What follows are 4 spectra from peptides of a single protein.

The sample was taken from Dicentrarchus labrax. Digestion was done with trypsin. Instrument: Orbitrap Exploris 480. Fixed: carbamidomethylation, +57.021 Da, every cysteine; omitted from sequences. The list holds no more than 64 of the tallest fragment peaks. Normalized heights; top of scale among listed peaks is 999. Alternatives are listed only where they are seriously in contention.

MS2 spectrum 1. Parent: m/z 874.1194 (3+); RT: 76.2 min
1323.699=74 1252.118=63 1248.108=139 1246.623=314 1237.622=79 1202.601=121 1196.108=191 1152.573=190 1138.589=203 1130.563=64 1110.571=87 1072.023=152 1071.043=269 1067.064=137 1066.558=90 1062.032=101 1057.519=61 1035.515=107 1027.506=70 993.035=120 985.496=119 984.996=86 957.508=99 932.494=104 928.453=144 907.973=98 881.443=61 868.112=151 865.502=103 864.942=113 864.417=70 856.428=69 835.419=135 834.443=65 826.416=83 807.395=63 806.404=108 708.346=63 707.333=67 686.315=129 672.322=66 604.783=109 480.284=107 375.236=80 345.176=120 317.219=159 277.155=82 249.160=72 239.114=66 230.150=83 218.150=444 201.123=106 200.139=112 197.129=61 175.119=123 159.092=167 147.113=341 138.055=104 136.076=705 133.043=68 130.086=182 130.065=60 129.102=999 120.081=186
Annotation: 147.113 is y1 +K; 218.150 is y2 +A; 317.219 is y3 +V; 480.284 is y4 +Y; 1323.699 is y12; 834.443 is y15²⁺ +TSR; 907.973 is y16²⁺ +F; 957.508 is y17²⁺ +V; 993.035 is y18²⁺ +A; 1066.558 is y19²⁺ +F; 1138.589 is y21²⁺ +GS; 1196.108 is y22²⁺ +D; 1246.623 is y23²⁺ +T; 230.150 is b2 +KT; 345.176 is b3 +D; 707.333 is b7; 806.404 is b8 +V; 835.419 is b16²⁺; 928.453 is b17²⁺ +W; 984.996 is b18²⁺ +L; 1035.515 is b19²⁺ +T; 1071.043 is b20²⁺ +A; 1152.573 is b21²⁺ +Y; 1237.622 is b23²⁺ +VA; 129.102 is y1-H2O; 130.086 is y1-NH3; 200.139 is y2-H2O; 201.123 is y2-NH3; 826.416 is b16-H2O²⁺; 1062.032 is b20-H2O²⁺; 868.112 is parent-H2O³⁺; 120.081 is Imm-F; 136.076 is Imm-Y; 159.092 is Imm-W; 985.496 is b18²⁺ isotope; 1067.064 is y19²⁺ isotope
Candidate: KTDGSFAVFTSRPSSTWLTAYVAK [99%]

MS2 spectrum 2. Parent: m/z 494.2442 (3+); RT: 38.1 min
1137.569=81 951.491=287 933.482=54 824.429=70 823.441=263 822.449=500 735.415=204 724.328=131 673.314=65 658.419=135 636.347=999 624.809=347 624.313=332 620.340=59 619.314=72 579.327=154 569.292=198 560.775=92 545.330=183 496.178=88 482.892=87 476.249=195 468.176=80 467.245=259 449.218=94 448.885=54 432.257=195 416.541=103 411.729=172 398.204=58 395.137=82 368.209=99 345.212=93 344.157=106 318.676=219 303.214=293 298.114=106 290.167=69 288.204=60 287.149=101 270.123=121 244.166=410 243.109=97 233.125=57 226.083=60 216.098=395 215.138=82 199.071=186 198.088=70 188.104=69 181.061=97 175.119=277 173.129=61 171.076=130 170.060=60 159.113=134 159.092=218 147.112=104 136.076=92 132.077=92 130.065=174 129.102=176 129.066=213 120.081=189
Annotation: 175.119 is y1 +R; 303.214 is y2 +K; 432.257 is y3 +E; 579.327 is y4 +F; 290.167 is y4²⁺; 636.347 is y5 +G; 318.676 is y5²⁺; 735.415 is y6 +V; 368.209 is y6²⁺; 822.449 is y7 +S; 411.729 is y7²⁺; 951.491 is y8 +E; 476.249 is y8²⁺; 1137.569 is y9 +W; 569.292 is y9²⁺; 216.098 is b2 +TN; 344.157 is b3 +Q; 619.314 is y5-NH3; 933.482 is y8-H2O; 467.245 is y8-H2O²⁺; 560.775 is y9-NH3²⁺; 624.313 is y10-H2O²⁺; 624.809 is y10-NH3²⁺; 198.088 is b2-H2O; 199.071 is b2-NH3; 188.104 is a2; 243.109 is internal-NQ; 120.081 is Imm-F; 159.092 is Imm-W
Candidate: TNQWESVGFEKR [99%]

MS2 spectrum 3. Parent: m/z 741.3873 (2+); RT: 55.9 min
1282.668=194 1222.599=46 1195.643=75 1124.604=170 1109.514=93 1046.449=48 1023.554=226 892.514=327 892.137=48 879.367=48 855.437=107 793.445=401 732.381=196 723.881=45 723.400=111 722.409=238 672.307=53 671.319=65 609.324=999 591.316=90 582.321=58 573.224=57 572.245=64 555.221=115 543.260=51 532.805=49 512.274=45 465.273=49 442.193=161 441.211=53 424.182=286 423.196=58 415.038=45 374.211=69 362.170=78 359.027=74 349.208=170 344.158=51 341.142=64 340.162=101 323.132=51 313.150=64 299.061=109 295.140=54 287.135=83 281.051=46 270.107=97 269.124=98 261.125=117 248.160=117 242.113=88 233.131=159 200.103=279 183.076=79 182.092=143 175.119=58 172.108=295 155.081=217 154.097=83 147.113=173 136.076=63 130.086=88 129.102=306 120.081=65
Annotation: 147.113 is y1 +K; 248.160 is y2 +T; 349.208 is y3 +T; 512.274 is y4 +Y; 609.324 is y5 +P; 722.409 is y6 +L; 793.445 is y7 +A; 892.514 is y8 +V; 1023.554 is y9 +M; 1124.604 is y10 +T; 1195.643 is y11 +A; 1282.668 is y12 +S; 200.103 is b2 +QA; 287.135 is b3 +S; 129.102 is y1-H2O; 130.086 is y1-NH3; 591.316 is y5-H2O; 182.092 is b2-H2O; 183.076 is b2-NH3; 269.124 is b3-H2O; 270.107 is b3-NH3; 340.162 is b4-H2O; 341.142 is b4-NH3; 441.211 is b5-H2O; 442.193 is b5-NH3; 572.245 is b6-H2O; 671.319 is b7-H2O; 672.307 is b7-NH3; 855.437 is b9-H2O; 172.108 is a2; 732.381 is parent-H2O²⁺; 261.125 is internal-PY; 344.158 is internal-PYT-H2O; 362.170 is internal-PYT; 136.076 is Imm-Y
Candidate: QASATMVALPYTTK [99%]

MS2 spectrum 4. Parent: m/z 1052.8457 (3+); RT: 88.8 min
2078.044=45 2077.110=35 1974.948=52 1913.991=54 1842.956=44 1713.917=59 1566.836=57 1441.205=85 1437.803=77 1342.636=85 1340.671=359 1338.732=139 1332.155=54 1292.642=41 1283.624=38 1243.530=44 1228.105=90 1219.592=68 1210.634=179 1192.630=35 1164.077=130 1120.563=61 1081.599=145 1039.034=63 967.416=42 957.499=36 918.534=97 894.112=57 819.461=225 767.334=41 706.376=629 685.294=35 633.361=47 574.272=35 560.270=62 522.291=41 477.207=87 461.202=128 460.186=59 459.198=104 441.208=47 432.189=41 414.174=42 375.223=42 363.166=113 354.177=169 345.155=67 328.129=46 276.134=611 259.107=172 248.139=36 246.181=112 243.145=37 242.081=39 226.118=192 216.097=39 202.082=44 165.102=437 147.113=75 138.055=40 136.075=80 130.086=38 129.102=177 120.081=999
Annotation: 147.113 is y1 +K; 246.181 is y2 +V; 375.223 is y3 +E; 522.291 is y4 +F; 706.376 is y6 +PS; 819.461 is y7 +L; 918.534 is y8 +V; 1081.599 is y9 +Y; 1210.634 is y10 +E; 1338.732 is y11 +K; 1437.803 is y12 +V; 1566.836 is y13 +E; 1713.917 is y14 +F; 1842.956 is y15 +E; 1913.991 is y16 +A; 957.499 is y16²⁺; 1039.034 is y17²⁺ +Y; 1120.563 is y18²⁺ +Y; 1164.077 is y19²⁺ +S; 1228.105 is y20²⁺ +Q; 1340.671 is y22²⁺ +PQ; 1441.205 is y24²⁺ +SN; 276.134 is b2 +FQ; 363.166 is b3 +S; 477.207 is b4 +N; 1243.530 is b10; 129.102 is y1-H2O; 130.086 is y1-NH3; 1192.630 is y10-H2O; 1219.592 is y20-NH3²⁺; 1283.624 is y21-NH3²⁺; 1332.155 is y22-NH3²⁺; 259.107 is b2-NH3; 345.155 is b3-H2O; 459.198 is b4-H2O; 460.186 is b4-NH3; 685.294 is b6-NH3; 248.139 is a2; 202.082 is internal-SN; 216.097 is internal-QS; 226.118 is internal-PQ; 354.177 is internal-PQQ; 441.208 is internal-PQQS; 461.202 is internal-PSFE; 560.270 is internal-PSFEV; 767.334 is internal-PQQSYY; 120.081 is Imm-F; 136.075 is Imm-Y
Candidate: FQSNPQQSYYAEFEVKEYVLPSFEVK [99%]

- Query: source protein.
  Complement component c3-1 (C3, F8R8R0).